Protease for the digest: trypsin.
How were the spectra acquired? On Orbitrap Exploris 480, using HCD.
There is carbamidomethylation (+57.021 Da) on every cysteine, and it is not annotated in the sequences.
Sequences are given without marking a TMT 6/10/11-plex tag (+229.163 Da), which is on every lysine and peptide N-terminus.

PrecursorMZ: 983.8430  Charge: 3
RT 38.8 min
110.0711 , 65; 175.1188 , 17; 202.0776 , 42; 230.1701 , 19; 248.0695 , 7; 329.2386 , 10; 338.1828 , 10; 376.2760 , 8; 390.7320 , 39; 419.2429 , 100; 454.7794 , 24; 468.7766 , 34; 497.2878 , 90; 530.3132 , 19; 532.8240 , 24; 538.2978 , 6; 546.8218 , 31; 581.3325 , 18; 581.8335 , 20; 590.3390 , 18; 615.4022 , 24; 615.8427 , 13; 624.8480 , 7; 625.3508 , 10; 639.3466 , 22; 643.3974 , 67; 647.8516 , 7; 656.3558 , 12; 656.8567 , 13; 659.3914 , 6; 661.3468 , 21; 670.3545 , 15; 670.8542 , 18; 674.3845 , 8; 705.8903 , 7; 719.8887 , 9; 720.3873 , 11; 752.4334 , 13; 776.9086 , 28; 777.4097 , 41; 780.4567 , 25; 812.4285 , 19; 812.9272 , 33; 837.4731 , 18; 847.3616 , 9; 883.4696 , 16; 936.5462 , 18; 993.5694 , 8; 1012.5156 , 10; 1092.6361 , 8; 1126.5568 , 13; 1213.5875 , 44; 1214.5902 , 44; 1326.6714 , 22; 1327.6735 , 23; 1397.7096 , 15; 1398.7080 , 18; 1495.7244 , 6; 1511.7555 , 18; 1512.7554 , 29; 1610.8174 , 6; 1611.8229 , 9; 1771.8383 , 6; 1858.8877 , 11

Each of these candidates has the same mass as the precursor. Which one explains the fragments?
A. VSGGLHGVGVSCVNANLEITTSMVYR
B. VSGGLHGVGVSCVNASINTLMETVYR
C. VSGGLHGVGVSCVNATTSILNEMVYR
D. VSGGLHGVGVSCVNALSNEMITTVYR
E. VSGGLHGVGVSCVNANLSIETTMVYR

Select D (VSGGLHGVGVSCVNALSNEMITTVYR).

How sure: secure, 99%
Identified fragments: 419.2429 [b7(2+)], 497.2878 [b9(2+)], 643.3974 [b5], 110.0711 [immonium H], 1214.5902 [y10 iso1], 1213.5875 [y10], 777.4097 [b14(2+) iso1], 390.7320 [b6(2+)], 468.7766 [b8(2+)], 812.9272 [b15(2+) iso1], 546.8218 [b10(2+)], 1512.7554 [y13 iso1], 776.9086 [b14(2+)], 780.4567 [b6], 615.4022 [a5], 1327.6735 [y11 iso1], 1326.6714 [y11], 639.3466 [y5], 661.3468 [b12-H2O(2+)], 581.8335 [b11-H2O(2+) iso1], 530.3132 [b4], 230.1701 [cleaved tag], 812.4285 [b15(2+)], 1511.7555 [y13], 837.4731 [b7], 670.8542 [b12(2+) iso1], 581.3325 [b11-H2O(2+)], 1398.7080 [y12 iso1], 590.3390 [b11(2+)], 936.5462 [b8], 175.1188 [y1], 883.4696 [y7], 1397.7096 [y12], 670.3545 [b12(2+)], 1126.5568 [y9], 752.4334 [y6], 720.3873 [b13(2+) iso1], 1012.5156 [y8], 329.2386 [b1], 338.1828 [y2], 1611.8229 [y14 iso1], 719.8887 [b13(2+)], 1092.6361 [b10], 993.5694 [b9], 248.0695 [SC internal], 538.2978 [y4], 1610.8174 [y14]